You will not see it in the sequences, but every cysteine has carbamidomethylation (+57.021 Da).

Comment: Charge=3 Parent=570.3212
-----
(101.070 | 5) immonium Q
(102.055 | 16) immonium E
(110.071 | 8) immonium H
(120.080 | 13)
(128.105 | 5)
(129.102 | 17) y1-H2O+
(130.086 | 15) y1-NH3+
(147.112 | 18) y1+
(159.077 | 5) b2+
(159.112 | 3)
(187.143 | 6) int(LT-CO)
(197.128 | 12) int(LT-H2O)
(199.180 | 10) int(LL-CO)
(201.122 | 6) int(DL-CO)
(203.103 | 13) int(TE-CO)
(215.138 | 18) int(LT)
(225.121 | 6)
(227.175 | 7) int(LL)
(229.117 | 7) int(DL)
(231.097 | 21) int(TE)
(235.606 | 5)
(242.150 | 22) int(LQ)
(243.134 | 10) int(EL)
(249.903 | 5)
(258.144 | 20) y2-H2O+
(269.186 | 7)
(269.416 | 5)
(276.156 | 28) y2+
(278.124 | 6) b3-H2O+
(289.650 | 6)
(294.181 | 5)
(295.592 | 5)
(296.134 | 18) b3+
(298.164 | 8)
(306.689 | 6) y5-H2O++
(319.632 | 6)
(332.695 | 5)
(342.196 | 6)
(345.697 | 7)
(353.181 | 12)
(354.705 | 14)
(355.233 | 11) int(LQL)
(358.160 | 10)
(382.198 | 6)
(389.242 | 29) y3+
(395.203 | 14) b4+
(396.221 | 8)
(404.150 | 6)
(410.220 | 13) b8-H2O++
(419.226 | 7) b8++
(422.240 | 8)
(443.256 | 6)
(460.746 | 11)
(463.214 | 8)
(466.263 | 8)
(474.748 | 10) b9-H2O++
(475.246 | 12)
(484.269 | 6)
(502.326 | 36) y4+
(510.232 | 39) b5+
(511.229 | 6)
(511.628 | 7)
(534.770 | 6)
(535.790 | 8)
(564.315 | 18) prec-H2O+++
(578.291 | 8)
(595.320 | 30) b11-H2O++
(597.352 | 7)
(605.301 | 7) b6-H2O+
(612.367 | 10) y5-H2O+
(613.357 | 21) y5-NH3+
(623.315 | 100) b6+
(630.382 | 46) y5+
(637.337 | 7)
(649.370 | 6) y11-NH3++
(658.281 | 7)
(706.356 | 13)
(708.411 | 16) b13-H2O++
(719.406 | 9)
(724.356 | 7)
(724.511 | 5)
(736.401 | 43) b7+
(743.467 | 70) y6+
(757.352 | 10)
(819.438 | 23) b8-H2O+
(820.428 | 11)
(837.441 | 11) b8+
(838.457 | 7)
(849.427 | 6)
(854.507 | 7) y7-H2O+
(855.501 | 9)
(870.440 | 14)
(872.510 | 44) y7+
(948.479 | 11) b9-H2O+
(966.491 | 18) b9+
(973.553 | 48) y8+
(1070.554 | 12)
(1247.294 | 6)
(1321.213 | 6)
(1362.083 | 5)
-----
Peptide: ASHVDLLTELQLLEK
How sure: 0.99
Other contenders: none
Modified residues: none
Calculated mass: 1707.9407 Da
Backbone bonds with an ion: 13 of 14
Measured neutral mass: 1707.942 Da
Order not shown by the fragments: A1-S2

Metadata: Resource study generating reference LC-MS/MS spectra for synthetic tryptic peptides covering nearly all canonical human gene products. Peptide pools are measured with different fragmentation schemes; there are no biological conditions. Experimental condition: run type: standard. The experiment used HCD for fragmentation. No biological sample was used; the peptides were synthesised.